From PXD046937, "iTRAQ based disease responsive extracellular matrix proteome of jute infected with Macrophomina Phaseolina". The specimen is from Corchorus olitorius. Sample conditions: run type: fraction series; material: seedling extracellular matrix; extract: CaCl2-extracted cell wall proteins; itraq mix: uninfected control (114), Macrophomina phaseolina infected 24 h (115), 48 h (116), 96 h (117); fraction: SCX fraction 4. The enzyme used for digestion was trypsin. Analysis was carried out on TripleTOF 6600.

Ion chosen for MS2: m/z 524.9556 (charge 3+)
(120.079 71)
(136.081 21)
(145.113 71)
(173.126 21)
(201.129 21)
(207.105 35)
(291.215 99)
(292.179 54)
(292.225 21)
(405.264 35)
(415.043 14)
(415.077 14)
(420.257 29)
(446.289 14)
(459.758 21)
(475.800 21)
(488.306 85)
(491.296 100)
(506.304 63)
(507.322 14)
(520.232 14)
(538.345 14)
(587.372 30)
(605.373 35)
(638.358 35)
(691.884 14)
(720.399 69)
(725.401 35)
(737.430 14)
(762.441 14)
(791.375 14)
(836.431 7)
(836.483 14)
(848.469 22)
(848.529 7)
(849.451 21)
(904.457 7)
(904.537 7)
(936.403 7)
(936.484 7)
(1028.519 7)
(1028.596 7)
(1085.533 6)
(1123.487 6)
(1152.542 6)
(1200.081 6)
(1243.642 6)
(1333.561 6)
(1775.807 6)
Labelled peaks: 291.215 [y1+ +K[iTRAQ4plex]], 420.257 [y2+ +E], 491.296 [y3+ +A], 638.358 [y4+ +F], 725.401 [y5+ +S], 292.179 [b1+ +[iTRAQ4plex]-F], 405.264 [b2+ +I], 506.304 [b3+ +T], 605.373 [b4+ +V], 720.399 [b5+ +D], 848.469 [b6+ +Q], 836.431 [y6-NH3+], 488.306 [b3-H2O+], 587.372 [b4-H2O+], 120.079 [immonium F]
Candidate peptides:
  [iTRAQ4plex]-FITVDQSFAEK[iTRAQ4plex] 99%
Modified residues: an iTRAQ 4-plex tag on the N-terminus and an iTRAQ 4-plex tag on K11
Matched intensity: 61%
Bond coverage: 10 of 10
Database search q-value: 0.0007
Organism: Corchorus olitorius
Neutral mass: 1571.845 Da